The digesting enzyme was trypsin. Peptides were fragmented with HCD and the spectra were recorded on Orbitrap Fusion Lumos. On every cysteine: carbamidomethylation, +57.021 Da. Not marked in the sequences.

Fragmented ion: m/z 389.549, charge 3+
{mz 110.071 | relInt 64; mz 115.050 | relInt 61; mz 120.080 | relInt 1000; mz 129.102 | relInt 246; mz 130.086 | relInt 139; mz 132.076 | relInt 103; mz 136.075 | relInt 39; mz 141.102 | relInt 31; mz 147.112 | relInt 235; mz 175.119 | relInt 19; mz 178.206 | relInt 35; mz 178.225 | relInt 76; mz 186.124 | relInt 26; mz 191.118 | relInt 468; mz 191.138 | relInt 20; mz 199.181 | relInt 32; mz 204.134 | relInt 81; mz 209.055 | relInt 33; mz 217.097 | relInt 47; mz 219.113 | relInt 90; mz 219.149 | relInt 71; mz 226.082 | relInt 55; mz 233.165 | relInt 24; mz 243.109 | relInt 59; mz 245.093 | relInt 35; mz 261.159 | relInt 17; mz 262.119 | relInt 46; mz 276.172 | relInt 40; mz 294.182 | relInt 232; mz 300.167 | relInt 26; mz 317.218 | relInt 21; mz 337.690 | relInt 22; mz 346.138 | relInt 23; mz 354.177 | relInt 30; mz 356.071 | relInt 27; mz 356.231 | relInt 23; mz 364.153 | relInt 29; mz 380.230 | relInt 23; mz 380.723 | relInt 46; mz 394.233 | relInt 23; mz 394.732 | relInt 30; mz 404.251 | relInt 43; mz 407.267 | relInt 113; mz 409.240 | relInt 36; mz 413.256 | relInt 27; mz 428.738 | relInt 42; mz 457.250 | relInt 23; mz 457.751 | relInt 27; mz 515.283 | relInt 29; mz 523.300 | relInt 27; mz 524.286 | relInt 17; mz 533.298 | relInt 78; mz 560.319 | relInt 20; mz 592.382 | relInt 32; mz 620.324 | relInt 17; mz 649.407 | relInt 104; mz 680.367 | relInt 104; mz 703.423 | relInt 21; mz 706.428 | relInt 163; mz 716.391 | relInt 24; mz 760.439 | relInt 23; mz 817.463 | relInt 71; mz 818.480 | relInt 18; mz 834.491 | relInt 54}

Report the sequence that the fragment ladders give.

Since the precursor at m/z 389.549 has charge 3+, its neutral mass is 1165.625 Da.

The y ladder begins at 19.018 (water plus a proton) and is read from the C-terminus:
y1 147.112: +128.094 = K
y2 294.182: +147.070 = F
y3 407.267: +113.085 = L/I
y 649.407: +242.140 = maybe E + L/I, or K + N; order not shown
y 706.428: +57.021 = G
y 834.491: +128.063 = Q
Going from the last y ion to the whole peptide (MH+): 332.14 = a gap (residues unknown)

Reading, N- to C-terminus: <332.14>QG<242.140>LFK (unresolved stretches are given as masses). L is written for L/I.

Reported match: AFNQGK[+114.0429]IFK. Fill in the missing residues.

Gap 332.14 -> AFN (332.148)
Gap 242.140 -> K[+114.0429] (242.138)
The peptide's calculated mass is 1165.624 Da.

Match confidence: 99%
Explained peaks: 120.080 [immonium F], 129.102 [y1-18], 130.086 [y1-17], 147.112 [y1], 191.118 [a2], 204.134 [y3^2+], 219.113 [b2], 233.165 [int IF-28], 243.109 [int NQ], 261.159 [int IF], 262.119 [int FN], 276.172 [y2-18], 294.182 [y2], 300.167 [int GK[+114.0429]], 356.231 [int K[+114.0429]I], 407.267 [y3], 409.240 [y6-17^2+], 560.319 [int GK[+114.0429]IF], 649.407 [y4], 706.428 [y5], 817.463 [y6-17], 834.491 [y6]